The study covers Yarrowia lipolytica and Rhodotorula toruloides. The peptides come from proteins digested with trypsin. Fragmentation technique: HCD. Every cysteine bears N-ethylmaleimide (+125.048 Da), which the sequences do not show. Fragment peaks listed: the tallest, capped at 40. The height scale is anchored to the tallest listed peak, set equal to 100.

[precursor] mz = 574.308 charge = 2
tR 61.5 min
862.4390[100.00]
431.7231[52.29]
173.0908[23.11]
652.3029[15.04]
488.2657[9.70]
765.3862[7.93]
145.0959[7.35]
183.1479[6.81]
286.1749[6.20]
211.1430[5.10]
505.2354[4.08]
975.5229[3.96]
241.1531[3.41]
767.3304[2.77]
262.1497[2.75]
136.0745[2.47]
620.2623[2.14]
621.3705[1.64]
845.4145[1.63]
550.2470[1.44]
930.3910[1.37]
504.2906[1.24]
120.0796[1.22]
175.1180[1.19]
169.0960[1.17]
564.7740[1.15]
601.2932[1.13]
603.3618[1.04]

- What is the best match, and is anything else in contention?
  TAIPLFNESR
Posterior probability: 99%
Not ruled out: -

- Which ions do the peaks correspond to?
  120.0796 Imm-F; 145.0959 a2; 173.0908 b2; 175.1180 y1; 183.1479 IP-CO internal; 211.1430 IP internal; 262.1497 y2; 286.1749 b3; 431.7231 y7²⁺; 488.2657 y8²⁺; 505.2354 y4; 601.2932 PLFNE internal; 652.3029 y5; 765.3862 y6; 845.4145 y7-NH3; 862.4390 y7; 975.5229 y8